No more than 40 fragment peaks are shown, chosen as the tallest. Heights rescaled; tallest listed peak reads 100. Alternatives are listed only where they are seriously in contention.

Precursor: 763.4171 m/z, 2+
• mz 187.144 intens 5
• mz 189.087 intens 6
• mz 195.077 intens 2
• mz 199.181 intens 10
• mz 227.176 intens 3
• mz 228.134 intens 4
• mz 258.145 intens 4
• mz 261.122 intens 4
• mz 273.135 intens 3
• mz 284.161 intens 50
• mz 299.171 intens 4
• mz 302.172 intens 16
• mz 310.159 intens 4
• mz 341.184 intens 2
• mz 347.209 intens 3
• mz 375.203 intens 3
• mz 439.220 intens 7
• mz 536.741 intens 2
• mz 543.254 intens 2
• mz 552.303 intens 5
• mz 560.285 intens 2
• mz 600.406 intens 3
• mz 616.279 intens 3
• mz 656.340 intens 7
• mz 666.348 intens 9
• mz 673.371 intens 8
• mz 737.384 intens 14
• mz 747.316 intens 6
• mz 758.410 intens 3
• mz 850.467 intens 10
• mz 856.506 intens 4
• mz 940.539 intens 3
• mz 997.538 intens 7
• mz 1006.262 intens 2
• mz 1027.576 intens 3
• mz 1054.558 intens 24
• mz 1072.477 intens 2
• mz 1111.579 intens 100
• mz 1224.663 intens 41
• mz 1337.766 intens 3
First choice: STIIGGFLANLYEK (high)
Modified residues: none | Calculated monoisotopic mass: 1524.8188 Da | Mass error: +0.6 ppm | Share of listed intensity explained: 81% | Cleavages seen: 10 of 13 | Protein match: Arginine--tRNA ligase, cytoplasmic (YDR341C, Q05506) | Residues: 165-178 | Residues whose order the peaks leave open: S1-T2, Y12-K14
Annotation:
439.22	y3 +YEK
552.30	y4 +L
666.35	y5 +N
737.38	y6 +A
850.47	y7 +L
997.54	y8 +F
1054.56	y9 +G
1111.58	y10 +G
1224.66	y11 +I
189.09	b2 +ST
302.17	b3 +I
258.15	y2-H2O
284.16	b3-H2O
199.18	II-CO internal
227.18	II internal
228.13	NL internal
299.17	LAN internal
375.20	IGGF internal

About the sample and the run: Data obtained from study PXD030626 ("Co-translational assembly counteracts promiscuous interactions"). Organism(s): Saccharomyces cerevisiae. Sample conditions: material: affinity pull-down eluate. The digestion used trypsin. Spectrometer: Orbitrap Fusion Lumos. Multiply charged fragments may be listed at their singly charged m/z, since the data were charge-deconvoluted.